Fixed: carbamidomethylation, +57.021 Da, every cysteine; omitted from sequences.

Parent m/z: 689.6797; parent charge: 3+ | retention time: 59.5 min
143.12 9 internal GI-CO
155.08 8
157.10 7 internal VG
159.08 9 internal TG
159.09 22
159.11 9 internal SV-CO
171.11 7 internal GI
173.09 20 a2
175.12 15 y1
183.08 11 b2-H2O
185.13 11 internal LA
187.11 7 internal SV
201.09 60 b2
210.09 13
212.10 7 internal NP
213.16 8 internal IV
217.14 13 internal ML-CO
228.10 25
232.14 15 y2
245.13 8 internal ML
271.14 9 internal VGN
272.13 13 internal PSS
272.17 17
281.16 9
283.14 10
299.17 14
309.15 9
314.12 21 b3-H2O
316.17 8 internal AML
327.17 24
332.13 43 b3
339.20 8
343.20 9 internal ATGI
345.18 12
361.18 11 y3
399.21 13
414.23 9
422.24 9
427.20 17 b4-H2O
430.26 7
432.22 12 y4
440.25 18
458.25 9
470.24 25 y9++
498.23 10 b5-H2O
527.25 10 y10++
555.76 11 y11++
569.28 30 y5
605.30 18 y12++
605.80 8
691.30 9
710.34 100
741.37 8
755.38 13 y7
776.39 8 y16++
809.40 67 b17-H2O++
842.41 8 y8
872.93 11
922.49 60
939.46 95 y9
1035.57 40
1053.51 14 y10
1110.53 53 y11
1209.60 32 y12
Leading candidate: EAMLAATGIVGNPSSVHAEGR
Probability correct: 99%
Modifications: none
Chemical formula: C86H143N27O30S
Monoisotopic mass: 2066.0215 Da
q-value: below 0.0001
Protein: Cysteine desulfurase (Pden_3963, A1B935)
Residues: 20-40

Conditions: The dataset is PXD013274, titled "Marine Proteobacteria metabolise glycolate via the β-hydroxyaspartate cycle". Species sampled: Paracoccus denitrificans PD1222. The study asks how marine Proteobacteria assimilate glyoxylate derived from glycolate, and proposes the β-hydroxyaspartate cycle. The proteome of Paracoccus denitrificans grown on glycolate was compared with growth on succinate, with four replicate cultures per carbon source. Experimental condition: strain: PD1222; material: cells; time: mid-exponential phase; extract: SDS lysate, tryptic peptides (SP3). Proteolysis: trypsin. The experiment used Q Exactive as its mass spectrometer.